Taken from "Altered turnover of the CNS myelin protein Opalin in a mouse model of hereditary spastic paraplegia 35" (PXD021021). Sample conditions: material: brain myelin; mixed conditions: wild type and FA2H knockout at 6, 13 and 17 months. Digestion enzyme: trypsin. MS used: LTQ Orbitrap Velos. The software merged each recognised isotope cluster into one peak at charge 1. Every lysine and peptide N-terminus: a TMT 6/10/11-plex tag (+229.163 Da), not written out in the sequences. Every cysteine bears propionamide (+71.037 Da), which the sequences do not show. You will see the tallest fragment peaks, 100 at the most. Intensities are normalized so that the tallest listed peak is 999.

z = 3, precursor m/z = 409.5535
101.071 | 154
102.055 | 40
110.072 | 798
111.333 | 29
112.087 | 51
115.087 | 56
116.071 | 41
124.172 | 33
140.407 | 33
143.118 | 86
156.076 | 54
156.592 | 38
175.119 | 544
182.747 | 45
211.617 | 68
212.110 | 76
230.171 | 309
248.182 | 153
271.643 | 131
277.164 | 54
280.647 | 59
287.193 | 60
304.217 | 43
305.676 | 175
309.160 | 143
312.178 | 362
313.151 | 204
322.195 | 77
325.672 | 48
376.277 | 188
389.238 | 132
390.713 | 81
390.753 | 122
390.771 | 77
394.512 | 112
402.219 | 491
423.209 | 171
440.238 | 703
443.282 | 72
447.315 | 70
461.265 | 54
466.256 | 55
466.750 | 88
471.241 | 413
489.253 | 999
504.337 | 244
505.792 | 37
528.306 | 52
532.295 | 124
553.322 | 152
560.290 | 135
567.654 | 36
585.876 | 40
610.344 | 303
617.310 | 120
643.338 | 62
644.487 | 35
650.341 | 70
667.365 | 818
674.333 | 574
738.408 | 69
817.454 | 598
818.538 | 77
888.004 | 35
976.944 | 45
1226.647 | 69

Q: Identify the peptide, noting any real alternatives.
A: GN[+0.9840]SAGGLQHR (0.99)

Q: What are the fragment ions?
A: 101.071 [immonium Q] | 110.072 [immonium H] | 112.087 [immonium R-NH3] | 156.592 [y2²⁺] | 175.119 [y1] | 212.110 [y3-NH3²⁺] | 230.171 [tag ion] | 277.164 [y4²⁺] | 287.193 [b1] | 305.676 [y5²⁺] | 312.178 [y2] | 325.672 [y6-NH3²⁺] | 402.219 [b2] | 423.209 [y3-NH3] | 440.238 [y3] | 471.241 [b3-H2O] | 489.253 [b3] | 532.295 [a4] | 553.322 [y4] | 560.290 [b4] | 610.344 [y5] | 617.310 [b5] | 650.341 [y6-NH3] | 667.365 [y6] | 674.333 [b6] | 738.408 [y7] | 1226.647 [p]

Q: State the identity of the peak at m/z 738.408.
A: m/z 738.408, ion y7, the last 7 residues (AGGLQHR), charge 1+.

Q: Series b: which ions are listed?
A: b1, b2, b3, b4, b5 and b6.